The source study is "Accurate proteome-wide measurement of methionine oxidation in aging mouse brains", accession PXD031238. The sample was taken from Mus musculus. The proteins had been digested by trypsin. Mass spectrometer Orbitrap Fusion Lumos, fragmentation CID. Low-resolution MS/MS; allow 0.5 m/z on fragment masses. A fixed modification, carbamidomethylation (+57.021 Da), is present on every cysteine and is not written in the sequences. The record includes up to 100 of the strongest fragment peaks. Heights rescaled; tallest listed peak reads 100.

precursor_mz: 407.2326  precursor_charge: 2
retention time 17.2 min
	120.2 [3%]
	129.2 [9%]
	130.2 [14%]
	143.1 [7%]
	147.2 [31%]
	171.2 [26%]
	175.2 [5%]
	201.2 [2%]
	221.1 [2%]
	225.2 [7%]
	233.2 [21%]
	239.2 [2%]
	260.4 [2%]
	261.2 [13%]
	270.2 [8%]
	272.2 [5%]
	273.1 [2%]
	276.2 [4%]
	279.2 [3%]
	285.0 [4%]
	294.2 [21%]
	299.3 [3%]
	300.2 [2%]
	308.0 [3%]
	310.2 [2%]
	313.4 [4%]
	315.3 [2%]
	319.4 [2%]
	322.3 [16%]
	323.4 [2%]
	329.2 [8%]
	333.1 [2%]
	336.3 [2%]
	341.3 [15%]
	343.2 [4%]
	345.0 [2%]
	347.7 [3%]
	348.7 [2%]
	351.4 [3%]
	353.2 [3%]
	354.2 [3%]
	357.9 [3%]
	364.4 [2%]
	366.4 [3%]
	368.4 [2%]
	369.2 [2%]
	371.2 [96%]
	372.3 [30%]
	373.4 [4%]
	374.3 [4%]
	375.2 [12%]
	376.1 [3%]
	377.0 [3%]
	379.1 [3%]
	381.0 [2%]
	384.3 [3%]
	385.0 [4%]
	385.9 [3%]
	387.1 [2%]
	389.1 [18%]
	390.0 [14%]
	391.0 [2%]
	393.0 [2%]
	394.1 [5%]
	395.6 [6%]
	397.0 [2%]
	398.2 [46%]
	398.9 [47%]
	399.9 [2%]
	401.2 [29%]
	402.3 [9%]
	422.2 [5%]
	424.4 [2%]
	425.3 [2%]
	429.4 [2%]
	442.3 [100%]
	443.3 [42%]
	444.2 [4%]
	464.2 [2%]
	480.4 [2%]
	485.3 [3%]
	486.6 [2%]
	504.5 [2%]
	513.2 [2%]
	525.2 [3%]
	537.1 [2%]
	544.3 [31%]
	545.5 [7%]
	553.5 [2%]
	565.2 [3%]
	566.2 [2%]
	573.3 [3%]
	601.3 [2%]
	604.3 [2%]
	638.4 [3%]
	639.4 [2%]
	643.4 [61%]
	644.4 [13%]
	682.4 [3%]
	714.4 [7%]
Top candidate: VAVTNGPR
Posterior probability: 99%
Other possibilities: n/a
Modified residues: none | Molecular formula: C34H60N12O11 | Backbone bonds with an ion: 7 of 7 | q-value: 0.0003 | Source protein: Ceramide synthase 4 (Cers4, Q9D6J1) | Taxon: Mus musculus | Measured neutral mass: 812.451 Da
Fragment annotation: 175.2 = y1 | 272.2 = y2 | 329.2 = y3 | 443.3 = y4 | 544.3 = y5 | 643.4 = y6 | 322.3 = y6++ | 714.4 = y7 | 171.2 = b2 | 270.2 = b3 | 371.2 = b4 | 485.3 = b5 | 143.1 = a2 | 398.2 = precursor-H2O++ | 372.3 = b4 13C | 444.2 = y4 13C | 545.5 = y5 13C | 644.4 = y6 13C